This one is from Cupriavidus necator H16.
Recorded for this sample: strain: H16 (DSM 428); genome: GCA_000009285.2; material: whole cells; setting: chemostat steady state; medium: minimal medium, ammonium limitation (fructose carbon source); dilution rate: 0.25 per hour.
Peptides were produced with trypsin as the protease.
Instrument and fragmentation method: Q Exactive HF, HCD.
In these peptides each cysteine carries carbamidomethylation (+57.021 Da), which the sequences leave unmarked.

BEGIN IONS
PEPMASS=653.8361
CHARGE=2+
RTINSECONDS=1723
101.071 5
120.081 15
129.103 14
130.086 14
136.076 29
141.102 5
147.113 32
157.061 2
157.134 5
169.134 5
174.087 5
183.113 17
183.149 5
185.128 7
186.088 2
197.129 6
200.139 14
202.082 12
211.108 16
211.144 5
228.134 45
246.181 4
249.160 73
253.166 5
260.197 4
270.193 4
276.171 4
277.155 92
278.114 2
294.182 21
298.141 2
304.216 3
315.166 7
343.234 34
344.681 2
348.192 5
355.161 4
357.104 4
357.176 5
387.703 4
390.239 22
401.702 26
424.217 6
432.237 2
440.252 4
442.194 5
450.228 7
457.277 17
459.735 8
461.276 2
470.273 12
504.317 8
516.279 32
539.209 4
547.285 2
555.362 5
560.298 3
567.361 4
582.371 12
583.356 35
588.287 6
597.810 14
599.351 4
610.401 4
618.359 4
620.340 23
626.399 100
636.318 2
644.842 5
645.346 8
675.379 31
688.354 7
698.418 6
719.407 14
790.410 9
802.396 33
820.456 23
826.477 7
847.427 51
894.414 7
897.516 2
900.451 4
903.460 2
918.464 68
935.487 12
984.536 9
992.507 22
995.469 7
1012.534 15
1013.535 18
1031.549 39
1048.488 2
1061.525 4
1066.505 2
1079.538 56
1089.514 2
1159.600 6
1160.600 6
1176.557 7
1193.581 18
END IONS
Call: INSGDTVYNPVK
Confidence: very high
Modified residues: none | Theoretical neutral mass: 1305.6565 Da | Precursor error: +0.9 ppm | From protein: Elongation factor G (fusA, Q0K611) | Protein positions: 343-354 | Taxon: Cupriavidus necator
What each peak is: 129.103 y1-H2O; 130.086 y1-NH3; 136.076 Y immonium; 147.113 y1; 200.139 a2; 211.108 b2-NH3; 228.134 b2; 246.181 y2; 298.141 b3-NH3; 315.166 b3; 343.234 y3; 355.161 b4-NH3; 440.252 y4-NH3; 457.277 y4; 459.735 y8-NH3^2; 588.287 y11-H2O^2; 620.340 y5; 719.407 y6; 820.456 y7; 918.464 y8-NH3; 935.487 y8; 992.507 y9; 1061.525 y10-H2O; 1079.538 y10; 1176.557 y11-NH3; 1193.581 y11
Probable co-eluting peptide: RFQQQNPLFK [z=2] - 294.182 y2; 432.237 b3; 504.317 y4; 560.298 b4; 618.359 y5; 688.354 b5; 802.396 b6; 1012.534 b8; 1159.600 b9